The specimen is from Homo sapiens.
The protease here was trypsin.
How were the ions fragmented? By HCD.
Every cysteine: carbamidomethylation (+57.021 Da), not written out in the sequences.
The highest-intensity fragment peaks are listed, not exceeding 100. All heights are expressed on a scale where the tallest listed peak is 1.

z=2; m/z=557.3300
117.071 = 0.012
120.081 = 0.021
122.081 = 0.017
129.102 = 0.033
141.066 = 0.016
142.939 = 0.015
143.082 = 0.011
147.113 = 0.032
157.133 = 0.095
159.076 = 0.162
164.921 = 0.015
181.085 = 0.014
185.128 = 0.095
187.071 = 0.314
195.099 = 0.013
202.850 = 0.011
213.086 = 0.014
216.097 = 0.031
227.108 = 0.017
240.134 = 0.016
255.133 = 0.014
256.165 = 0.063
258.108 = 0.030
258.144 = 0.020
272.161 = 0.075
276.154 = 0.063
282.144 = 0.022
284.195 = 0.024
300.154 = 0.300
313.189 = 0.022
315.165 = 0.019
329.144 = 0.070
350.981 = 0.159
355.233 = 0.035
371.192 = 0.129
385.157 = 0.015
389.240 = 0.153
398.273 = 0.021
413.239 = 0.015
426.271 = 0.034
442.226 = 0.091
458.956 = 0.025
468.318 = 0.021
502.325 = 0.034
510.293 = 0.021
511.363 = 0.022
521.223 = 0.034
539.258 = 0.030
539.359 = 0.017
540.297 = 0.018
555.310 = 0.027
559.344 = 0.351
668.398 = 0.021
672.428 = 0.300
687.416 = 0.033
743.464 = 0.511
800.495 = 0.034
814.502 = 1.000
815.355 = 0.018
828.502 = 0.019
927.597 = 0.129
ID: DAIAALGLLQ(+0.98)K (very strong, 99%)
Mods: deamidation on Q10
Theoretical neutral mass: 1112.6441 Da
Error: +1.2 ppm
Organism: Homo sapiens
Measured neutral mass: 1112.645 Da
Order not shown by the fragments: D1-A2
Peak labels: y1-H2O at 129.102, int AA at 143.082, y1 at 147.113, int AI-CO at 157.133, a2 at 159.076, int AI at 185.128, b2 at 187.071, int AIA at 256.165, y2-H2O at 258.144, a3 at 272.161, y2 at 276.154, b3-H2O at 282.144, int LGL at 284.195, b3 at 300.154, int AALG at 313.189, int ALGL at 355.233, b4 at 371.192, y3 at 389.240, int GLLQ(+0.98) at 413.239, b5 at 442.226, y4 at 502.325, b6 at 555.310, y5 at 559.344, y6 at 672.428, y7 at 743.464, y8 at 814.502